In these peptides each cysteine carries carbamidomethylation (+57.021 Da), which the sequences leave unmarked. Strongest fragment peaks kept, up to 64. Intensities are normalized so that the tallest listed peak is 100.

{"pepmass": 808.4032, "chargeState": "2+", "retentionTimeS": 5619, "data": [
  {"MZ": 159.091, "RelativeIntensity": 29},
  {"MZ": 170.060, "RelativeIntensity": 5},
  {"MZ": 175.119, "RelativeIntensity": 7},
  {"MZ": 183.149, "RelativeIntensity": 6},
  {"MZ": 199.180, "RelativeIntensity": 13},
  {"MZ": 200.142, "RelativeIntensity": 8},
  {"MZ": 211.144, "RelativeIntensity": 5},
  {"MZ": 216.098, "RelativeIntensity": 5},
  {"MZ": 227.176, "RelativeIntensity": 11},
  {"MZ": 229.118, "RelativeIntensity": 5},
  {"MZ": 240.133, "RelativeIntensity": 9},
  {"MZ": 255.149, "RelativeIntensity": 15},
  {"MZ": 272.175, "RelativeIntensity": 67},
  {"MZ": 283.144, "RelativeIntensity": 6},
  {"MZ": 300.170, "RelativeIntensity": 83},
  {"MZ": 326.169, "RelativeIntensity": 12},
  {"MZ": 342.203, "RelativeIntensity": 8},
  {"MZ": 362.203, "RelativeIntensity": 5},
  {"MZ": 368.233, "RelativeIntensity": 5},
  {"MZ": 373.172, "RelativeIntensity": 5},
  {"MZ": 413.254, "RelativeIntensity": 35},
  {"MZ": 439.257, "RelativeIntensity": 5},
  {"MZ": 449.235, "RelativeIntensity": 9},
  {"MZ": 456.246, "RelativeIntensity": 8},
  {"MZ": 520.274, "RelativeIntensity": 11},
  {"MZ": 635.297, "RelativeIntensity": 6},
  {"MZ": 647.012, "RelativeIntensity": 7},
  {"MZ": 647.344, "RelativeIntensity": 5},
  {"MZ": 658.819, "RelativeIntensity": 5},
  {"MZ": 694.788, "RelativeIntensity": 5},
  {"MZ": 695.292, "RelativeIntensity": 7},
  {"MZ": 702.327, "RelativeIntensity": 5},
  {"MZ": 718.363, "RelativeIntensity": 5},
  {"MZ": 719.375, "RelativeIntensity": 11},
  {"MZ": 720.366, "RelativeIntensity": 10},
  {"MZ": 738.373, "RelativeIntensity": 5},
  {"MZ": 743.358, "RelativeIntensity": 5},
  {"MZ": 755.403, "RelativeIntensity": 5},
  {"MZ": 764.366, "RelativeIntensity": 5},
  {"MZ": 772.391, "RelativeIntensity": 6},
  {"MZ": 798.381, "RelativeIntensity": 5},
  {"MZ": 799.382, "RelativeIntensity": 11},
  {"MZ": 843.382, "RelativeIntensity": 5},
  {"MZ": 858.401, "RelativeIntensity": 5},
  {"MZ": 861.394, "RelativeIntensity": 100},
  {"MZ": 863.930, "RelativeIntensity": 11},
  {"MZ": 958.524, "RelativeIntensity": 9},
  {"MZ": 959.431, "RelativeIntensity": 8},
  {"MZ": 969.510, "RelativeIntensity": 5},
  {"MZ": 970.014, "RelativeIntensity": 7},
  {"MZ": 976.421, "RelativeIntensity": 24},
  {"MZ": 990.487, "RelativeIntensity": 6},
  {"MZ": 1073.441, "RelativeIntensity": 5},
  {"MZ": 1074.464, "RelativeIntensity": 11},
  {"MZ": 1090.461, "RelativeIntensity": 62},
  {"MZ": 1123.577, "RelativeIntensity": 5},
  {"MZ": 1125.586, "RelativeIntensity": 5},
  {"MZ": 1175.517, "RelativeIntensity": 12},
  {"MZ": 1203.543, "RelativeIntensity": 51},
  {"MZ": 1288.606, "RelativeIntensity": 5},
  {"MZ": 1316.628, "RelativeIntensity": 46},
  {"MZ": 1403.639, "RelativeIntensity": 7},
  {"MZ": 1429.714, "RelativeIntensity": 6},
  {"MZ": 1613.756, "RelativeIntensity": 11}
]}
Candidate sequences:
- WLLLNDPEDASSGAK (confidence 99%)
Theoretical neutral mass: 1614.7890 Da
Mass error: +1.8 ppm
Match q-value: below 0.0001
Order taken from the database: P7-E8, S12-K15
Fragment assignments: 159.091 = immonium W, 199.180 = internal LL-CO, 216.098 = internal SGA, 227.176 = internal LL, 272.175 = a2, 300.170 = b2, 362.203 = y4, 413.254 = b3, 449.235 = y5, 456.246 = internal LLND, 520.274 = y6, 635.297 = y7, 658.819 = y13²⁺, 755.403 = b6, 843.382 = y9-H2O, 861.394 = y9, 976.421 = y10, 1073.441 = y11-NH3, 1090.461 = y11, 1203.543 = y12, 1316.628 = y13, 1429.714 = y14

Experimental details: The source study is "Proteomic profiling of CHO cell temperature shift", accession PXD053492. The specimen is from Cricetulus griseus. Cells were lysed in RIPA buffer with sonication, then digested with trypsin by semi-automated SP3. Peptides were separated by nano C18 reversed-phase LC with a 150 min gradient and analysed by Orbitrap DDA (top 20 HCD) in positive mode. Sample details: strain: CHO-K1 (monoclonal antibody producing); material: cells; medium: SFM-II; treatment: temperature shift to 31 °C. The proteins were cleaved with trypsin. The measurements used Orbitrap Eclipse as the mass spectrometer and HCD for fragmentation.